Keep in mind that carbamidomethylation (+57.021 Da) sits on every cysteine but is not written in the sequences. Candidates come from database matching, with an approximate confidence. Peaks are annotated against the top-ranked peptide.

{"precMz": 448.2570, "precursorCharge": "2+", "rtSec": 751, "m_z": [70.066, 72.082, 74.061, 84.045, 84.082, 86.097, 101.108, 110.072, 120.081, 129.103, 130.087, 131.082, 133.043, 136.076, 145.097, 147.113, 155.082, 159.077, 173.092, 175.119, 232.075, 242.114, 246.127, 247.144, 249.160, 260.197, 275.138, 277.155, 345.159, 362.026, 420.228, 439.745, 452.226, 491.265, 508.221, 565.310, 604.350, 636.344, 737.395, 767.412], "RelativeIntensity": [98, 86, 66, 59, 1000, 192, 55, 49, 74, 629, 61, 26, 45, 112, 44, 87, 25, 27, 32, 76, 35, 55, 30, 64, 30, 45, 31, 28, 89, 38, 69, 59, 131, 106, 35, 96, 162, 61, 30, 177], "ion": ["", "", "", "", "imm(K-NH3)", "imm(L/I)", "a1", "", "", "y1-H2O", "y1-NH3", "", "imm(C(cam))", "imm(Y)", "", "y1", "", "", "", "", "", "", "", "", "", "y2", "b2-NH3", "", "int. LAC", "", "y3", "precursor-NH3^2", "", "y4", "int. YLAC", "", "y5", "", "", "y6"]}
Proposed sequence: KYLACIK
Match confidence: 99%
Elemental formula: C41H70N10O10S | Calculated mass: 894.4997 Da | Bond coverage: 6 of 6 | From protein: Lipoprotein (MXAN_5390, Q1D1D6) | Species: Myxococcus xanthus | Measured neutral mass: 894.499 Da

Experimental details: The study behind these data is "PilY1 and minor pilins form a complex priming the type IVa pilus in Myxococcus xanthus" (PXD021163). Organism: Myxococcus xanthus DK 1622. Sample details: strain: DK1622 derivative. Digestion: trypsin. The spectra were recorded on Q Exactive.